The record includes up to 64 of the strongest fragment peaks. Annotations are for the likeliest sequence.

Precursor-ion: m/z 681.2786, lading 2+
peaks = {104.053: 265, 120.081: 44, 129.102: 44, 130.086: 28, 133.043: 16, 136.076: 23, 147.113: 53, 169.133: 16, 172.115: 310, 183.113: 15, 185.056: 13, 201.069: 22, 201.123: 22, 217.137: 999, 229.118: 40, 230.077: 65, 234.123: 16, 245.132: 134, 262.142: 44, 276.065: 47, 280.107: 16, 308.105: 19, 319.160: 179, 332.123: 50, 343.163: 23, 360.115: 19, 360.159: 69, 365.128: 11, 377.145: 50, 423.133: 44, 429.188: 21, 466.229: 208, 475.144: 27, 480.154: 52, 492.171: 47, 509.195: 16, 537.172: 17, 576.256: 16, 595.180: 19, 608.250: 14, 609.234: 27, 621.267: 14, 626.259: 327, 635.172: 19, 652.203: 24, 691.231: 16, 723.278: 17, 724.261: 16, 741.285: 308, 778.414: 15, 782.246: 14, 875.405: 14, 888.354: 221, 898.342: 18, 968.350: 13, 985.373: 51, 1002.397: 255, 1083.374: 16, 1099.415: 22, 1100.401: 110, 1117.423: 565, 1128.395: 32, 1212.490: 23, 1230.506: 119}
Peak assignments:
217.137: a2
1117.423: y9
626.259: y5
741.285: y6
104.053: imm(M)
1002.397: y8
888.354: y7
466.229: y4
319.160: y3
245.132: b2
1230.506: y10
360.159: b3
230.077: int. DN
147.113: y1
480.154: int. DC(cam)FG
985.373: y8-NH3
377.145: int. DNF
276.065: int. DC(cam)
492.171: int. DNFD
262.142: y2
129.102: y1-H2O
120.081: imm(F)
423.133: int. FDC(cam)
229.118: int. LD
130.086: y1-NH3
609.234: y5-NH3
1212.490: y10-H2O
343.163: int. LDN
1099.415: y9-H2O
201.123: int. LD-CO
308.105: int. C(cam)F
537.172: int. NFDC(cam)
723.278: y6-H2O
724.261: y6-NH3
133.043: imm(C(cam))
608.250: y5-H2O
621.267: b5
365.128: int. C(cam)FG
What it could be: {"MLDNFDC(cam)FGDK": "very high"}
Modifications: carbamidomethylation on C7; Calculated monoisotopic mass: 1360.5428 Da; Error: -0.1 ppm; Intensity explained: 83%; Backbone bonds with an ion: 10 of 10; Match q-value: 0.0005; Measured neutral mass: 1360.543 Da; Order not shown by the fragments: none

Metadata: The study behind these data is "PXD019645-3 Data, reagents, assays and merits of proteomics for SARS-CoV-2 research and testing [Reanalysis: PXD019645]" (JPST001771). Cell lysates digested, peptides fractionated into many fractions (possibly stable isotope labelled), analysed by LC-MS/MS on an Orbitrap Fusion Lumos; reanalysed with MaxQuant. Experimental condition: material: cells. The digesting enzyme was trypsin. MS instrument: Orbitrap Fusion Lumos.